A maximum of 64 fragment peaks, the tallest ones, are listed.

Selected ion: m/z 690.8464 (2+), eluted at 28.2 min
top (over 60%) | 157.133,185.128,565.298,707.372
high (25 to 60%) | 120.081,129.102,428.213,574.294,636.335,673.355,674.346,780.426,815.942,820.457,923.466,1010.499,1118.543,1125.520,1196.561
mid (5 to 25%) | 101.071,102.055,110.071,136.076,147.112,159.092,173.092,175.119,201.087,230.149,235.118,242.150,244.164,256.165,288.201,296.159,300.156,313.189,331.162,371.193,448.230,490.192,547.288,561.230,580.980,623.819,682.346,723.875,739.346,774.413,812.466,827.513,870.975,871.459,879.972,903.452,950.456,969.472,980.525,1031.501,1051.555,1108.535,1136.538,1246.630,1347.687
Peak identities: 120.081 is imm(F); 129.102 is y1-H2O; 147.112 is y1; 157.133 is a2; 185.128 is b2; 256.165 is b3; 300.156 is int. LAD; 371.193 is b4; 547.288 is y5-H2O; 561.230 is b6; 565.298 is y5; 636.335 is y6; 707.372 is y7; 820.457 is y8; 923.466 is y9; 1010.499 is y10; 1125.520 is y11; 1196.561 is y12
Possible identities: {"ALADSCIAAPSFSK": 0.99}
PTMs: none | Explained intensity: 48% | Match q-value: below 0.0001 | Observed mass: 1379.678 Da
Likely also present: EAIQALVTKSQETVNGEVR (3+, m/z 691.37): 175.119 is y1; 201.087 is b2; 574.294 is y5; 774.413 is y7; 903.452 is y8; 1118.543 is y10; 1246.630 is y11; 1347.687 is y12

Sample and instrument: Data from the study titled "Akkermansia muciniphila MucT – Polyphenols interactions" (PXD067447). In terms of species, the sample is from Akkermansia muciniphila ATCC BAA-835. Conditions of this sample: strain: MucT (ATCC BAA-835); material: cells; medium: basal medium; treatment: vehicle control; time: 21 h. Proteins were cut into peptides with trypsin. Note that the data were acquired on Orbitrap Exploris 480 with HCD fragmentation.